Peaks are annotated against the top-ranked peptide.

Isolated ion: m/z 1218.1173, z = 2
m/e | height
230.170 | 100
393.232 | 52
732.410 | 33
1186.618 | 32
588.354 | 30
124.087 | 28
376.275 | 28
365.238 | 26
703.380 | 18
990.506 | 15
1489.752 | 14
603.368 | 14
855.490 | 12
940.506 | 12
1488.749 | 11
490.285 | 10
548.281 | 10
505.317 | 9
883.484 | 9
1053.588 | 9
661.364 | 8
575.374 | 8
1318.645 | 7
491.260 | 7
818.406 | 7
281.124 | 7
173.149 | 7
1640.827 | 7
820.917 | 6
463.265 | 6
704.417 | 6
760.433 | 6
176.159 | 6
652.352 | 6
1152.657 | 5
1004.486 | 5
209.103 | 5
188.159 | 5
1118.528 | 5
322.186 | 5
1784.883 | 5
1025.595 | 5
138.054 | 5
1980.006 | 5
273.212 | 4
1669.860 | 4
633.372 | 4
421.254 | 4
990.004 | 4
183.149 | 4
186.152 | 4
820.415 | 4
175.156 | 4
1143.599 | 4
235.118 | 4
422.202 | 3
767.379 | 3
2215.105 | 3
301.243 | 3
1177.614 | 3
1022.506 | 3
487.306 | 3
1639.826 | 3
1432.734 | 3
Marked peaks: 376.275 = y1 +K(tmt) | 505.317 = y2 +E | 652.352 = y3 +M(ox) | 767.379 = y4 +D | 393.232 = b1 +(tmt)-Y | 490.285 = b2 +P | 603.368 = b3 +I | 732.410 = b4 +E | 1152.657 = b8 | 487.306 = y2-H2O | 588.354 = y3-CH4SO | 703.380 = y4-CH4SO | 818.406 = y5-CH4SO | 1004.486 = y6-CH4SO | 1118.528 = y7-CH4SO | 1639.826 = y12-CH4SO | 365.238 = a1 | 575.374 = a3 | 704.417 = a4 | 421.254 = internal HGII | 230.170 = intact tag
Rank 1: (tmt)-YPIEHGIITNWDDM(ox)EK(tmt)
Match probability: 99%
Formula: C104[13C]8H169N23[15N]2O33S; Neutral mass: 2434.220 Da

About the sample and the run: Sample organism: Mus musculus. Conditions of this sample: material: primary lung fibroblasts; tmt channels: control, hypoosmotic, hyperosmotic, low temperature, high temperature (duplicates) mixed in one run. Digested with trypsin. Peptides were fragmented with HCD and the spectra were recorded on Q Exactive.